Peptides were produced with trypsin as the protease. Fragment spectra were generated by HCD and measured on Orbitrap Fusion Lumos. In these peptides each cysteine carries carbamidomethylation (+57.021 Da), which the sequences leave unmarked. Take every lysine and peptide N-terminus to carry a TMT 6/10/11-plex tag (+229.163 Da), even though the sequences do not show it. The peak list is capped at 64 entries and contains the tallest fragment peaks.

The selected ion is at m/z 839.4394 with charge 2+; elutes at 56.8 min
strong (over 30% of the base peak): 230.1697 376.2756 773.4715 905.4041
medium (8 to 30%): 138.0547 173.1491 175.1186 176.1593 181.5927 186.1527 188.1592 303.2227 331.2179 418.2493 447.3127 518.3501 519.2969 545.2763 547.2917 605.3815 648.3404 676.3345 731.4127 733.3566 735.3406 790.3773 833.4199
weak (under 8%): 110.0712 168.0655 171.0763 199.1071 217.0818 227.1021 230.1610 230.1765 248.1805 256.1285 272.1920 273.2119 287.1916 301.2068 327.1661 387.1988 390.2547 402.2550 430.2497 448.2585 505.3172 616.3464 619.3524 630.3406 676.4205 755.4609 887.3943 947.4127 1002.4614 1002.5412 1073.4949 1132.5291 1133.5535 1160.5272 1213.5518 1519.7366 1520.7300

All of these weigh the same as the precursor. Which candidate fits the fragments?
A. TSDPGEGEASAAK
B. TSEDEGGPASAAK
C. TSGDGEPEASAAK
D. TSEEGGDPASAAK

D, that is, TSEEGGDPASAAK. How many b and y ions does each candidate match? 11 for A, 13 for B, 10 for C and 17 for D.

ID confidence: confident
Peak annotations:
- 217.0818: int SE
- 230.1697: cleaved tag
- 256.1285: int PAS
- 303.2227: a1
- 327.1661: int PASA
- 331.2179: b1
- 376.2756: y1
- 390.2547: a2
- 418.2493: b2
- 447.3127: y2
- 518.3501: y3
- 519.2969: a3
- 547.2917: b3
- 605.3815: y4
- 648.3404: a4
- 676.3345: b4
- 676.4205: y5
- 733.3566: b5
- 755.4609: y6-H2O
- 773.4715: y6
- 790.3773: b6
- 887.3943: b7-H2O
- 905.4041: b7
- 1002.4614: b8
- 1002.5412: y9
- 1073.4949: b9
- 1132.5291: a10
- 1160.5272: b10
- 1213.5518: b11-H2O